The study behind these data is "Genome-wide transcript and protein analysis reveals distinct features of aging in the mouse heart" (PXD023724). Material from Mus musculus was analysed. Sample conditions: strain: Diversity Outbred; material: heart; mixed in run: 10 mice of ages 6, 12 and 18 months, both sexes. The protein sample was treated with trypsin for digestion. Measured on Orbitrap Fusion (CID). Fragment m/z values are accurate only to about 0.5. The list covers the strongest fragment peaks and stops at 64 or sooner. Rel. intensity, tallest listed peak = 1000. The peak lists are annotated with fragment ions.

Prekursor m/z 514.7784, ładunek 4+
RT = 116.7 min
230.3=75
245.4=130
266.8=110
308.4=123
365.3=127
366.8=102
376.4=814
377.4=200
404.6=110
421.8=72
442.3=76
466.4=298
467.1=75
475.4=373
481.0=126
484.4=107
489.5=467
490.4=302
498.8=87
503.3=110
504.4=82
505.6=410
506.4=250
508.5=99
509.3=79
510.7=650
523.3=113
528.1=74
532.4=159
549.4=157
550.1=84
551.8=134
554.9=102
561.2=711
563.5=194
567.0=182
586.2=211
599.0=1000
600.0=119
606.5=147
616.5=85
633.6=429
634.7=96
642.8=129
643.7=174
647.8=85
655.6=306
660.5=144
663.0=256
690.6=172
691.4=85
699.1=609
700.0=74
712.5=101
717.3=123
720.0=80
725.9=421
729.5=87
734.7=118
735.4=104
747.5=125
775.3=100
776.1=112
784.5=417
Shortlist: not identified